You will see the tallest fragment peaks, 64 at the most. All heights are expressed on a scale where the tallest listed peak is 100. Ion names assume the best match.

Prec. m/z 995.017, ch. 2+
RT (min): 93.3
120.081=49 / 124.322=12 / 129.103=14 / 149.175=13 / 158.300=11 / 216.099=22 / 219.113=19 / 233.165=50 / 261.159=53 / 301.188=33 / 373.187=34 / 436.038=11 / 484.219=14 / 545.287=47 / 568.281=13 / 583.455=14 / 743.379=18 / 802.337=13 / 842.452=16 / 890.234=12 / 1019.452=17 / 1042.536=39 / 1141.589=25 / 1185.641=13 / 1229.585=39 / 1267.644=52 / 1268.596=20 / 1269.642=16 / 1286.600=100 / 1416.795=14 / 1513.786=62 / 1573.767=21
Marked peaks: [(301.188, "y3 +PGK"), (743.379, "y7"), (842.452, "y8 +V"), (1042.536, "y10 +AE"), (1141.589, "y11 +V"), (1269.642, "y12 +Q"), (1513.786, "y14 +PF"), (261.159, "b2 +FL"), (129.103, "y1-H2O"), (233.165, "a2"), (216.099, "internal SQ"), (373.187, "internal QPF"), (120.081, "Imm-F")]
Shortlist: {"FLSQPFQVAEVFTGHPGK": 0.90}
Elemental formula: C94H137N23O25; Explained intensity: 49%; Backbone bonds with an ion: 8 of 17; Observed mass: 1988.019 Da; Order not fixed by the main ion series: F1-L2, S3-Q4, P5-F6, A9-E10, F12-H15, P16-K18

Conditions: The peptides result from digestion with trypsin. Note that the instrument was Q Exactive HF.